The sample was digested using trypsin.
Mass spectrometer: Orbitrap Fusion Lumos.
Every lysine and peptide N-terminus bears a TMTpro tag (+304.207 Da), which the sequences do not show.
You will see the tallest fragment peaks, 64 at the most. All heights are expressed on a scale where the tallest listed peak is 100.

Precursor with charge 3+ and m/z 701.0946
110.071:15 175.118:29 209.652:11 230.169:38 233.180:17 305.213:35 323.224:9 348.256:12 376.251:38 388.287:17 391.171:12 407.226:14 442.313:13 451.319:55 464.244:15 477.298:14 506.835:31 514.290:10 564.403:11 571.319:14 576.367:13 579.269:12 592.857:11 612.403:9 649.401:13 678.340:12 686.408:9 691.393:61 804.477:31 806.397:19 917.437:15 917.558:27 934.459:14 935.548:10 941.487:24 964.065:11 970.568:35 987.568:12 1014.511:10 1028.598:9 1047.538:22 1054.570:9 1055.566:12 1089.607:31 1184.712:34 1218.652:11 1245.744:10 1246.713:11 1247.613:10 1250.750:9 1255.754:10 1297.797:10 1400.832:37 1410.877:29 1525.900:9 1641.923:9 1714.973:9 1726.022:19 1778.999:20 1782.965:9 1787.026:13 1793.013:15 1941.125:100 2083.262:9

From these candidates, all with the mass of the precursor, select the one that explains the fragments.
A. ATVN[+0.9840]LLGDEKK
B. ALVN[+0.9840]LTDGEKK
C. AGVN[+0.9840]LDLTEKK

Answer A: ATVN[+0.9840]LLGDEKK. A count of matched b and y ions gives 18 for A, 10 for B and 7 for C.

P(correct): 99%
Peak assignments:
* 691.393 = b4
* 451.319 = y1
* 376.251 = b1
* 305.213 = cleaved tag
* 1184.712 = y5
* 804.477 = b5
* 506.835 = y3(2+)
* 1089.607 = b8
* 1410.877 = y7
* 917.558 = b6
* 1726.022 = y10
* 477.298 = b2
* 442.313 = y2(2+)
* 576.367 = b3
* 649.401 = y6(2+)
* 348.256 = a1
* 592.857 = y5(2+)
* 1218.652 = b9
* 1297.797 = y6
* 1525.900 = y8